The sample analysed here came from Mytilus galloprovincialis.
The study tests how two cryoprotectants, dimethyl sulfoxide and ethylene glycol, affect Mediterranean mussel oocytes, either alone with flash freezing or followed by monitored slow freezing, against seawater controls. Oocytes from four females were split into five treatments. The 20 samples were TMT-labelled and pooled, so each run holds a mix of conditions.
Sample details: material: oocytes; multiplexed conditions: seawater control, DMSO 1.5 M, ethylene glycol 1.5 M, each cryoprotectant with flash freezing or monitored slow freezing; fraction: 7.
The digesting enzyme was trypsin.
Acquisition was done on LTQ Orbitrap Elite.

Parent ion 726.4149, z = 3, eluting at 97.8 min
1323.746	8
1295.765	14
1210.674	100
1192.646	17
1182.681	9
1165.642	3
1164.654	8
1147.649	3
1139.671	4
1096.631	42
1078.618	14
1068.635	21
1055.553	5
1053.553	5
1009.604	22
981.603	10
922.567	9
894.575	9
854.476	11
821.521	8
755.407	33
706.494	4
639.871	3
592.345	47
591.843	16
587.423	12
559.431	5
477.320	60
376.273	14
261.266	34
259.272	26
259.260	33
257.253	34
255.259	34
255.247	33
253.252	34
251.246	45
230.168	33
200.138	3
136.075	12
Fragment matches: 376.273: y1 +K(+229.16), 477.320: y2 +T, 592.345: y3 +N(+0.98), 755.407: y4 +Y, 854.476: y5 +V, 587.423: b1 +(+229.16)-K(+229.16), 821.521: b3 +FS, 922.567: b4 +T, 1009.604: b5 +S, 1096.631: b6 +S, 1210.674: b7 +N, 1323.746: b8 +I, 1078.618: b6-H2O, 559.431: a1, 706.494: a2, 894.575: a4, 981.603: a5, 1068.635: a6, 1182.681: a7, 1295.765: a8, 136.075: immonium Y, 230.168: tag ion
Peptide matches:
  (+229.16)-K(+229.16)FSTSSNIVYN(+0.98)TK(+229.16) [99%]
Chemical formula: C90[13C]12H164N19[15N]3O29
Theoretical neutral mass: 2176.2348 Da
Bonds covered: 11 of 12
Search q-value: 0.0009
From protein: VWFD domain-containing protein (MGAL_10B092382A, A0A8B6HNF8)
Residues: 816-828
Species: Mytilus galloprovincialis
Measured neutral mass: 2176.223 Da
Residues the ladder does not order: F2-S3